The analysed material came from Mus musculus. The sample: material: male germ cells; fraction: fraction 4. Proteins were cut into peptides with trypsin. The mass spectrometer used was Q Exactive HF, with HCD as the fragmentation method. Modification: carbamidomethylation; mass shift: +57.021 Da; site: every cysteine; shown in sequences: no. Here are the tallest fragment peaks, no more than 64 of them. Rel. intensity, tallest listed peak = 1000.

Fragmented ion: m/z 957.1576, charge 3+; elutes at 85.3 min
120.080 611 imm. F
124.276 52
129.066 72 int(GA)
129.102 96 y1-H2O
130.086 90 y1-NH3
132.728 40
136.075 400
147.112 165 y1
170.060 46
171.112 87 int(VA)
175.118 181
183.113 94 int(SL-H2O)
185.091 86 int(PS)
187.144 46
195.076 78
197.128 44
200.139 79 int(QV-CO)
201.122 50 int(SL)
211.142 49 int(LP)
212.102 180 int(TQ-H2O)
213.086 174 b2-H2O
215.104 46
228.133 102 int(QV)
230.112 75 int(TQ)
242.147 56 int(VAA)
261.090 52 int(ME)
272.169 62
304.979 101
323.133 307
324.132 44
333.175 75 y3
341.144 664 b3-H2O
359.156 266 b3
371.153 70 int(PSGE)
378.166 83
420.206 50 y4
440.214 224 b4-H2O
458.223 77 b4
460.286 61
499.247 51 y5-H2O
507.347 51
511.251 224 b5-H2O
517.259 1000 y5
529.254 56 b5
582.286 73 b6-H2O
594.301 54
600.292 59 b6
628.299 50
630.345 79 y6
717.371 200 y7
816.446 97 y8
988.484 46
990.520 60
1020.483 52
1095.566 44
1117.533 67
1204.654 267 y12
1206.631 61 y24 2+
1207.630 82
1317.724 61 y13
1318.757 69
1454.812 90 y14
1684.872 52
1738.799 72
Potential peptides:
* ETQVAAMEVGGITQHIGAFLVSLPSGEK (confident)
Mods: none
Chemical formula: C126H205N33O41S
Error: -6.3 ppm
Matched intensity: 72%
Backbone bonds with an ion: 14 of 27
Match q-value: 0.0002
Protein: Translation initiation factor IF-2, mitochondrial (Mtif2, Q91YJ5)
Neutral mass: 2868.451 Da
Residues the ladder does not order: E1-Q3, M7-Q14, G17-L20, G26-E27